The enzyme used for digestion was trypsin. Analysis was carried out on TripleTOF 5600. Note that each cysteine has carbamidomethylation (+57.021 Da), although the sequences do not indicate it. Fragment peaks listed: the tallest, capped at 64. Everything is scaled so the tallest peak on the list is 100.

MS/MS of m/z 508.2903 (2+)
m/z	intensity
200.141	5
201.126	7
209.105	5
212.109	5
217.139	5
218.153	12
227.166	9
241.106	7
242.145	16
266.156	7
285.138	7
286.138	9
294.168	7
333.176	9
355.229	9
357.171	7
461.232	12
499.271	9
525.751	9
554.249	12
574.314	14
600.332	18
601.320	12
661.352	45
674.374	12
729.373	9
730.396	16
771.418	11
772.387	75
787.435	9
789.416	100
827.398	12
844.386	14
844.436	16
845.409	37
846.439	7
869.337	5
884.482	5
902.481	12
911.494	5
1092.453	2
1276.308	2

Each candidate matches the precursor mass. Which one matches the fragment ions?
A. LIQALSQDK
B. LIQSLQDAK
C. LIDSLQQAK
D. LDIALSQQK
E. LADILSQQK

Best fit: B
Matches (b and y ions) = 4 for A, 8 for B, 4 for C, 2 for D and 1 for E.

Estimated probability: 99%
Marked peaks: 218.153 y2 | 333.176 y3 | 461.232 y4 | 574.314 y5 | 661.352 y6 | 789.416 y7 | 902.481 y8 | 355.229 b3 | 201.126 y2-NH3 | 772.387 y7-NH3 | 884.482 y8-H2O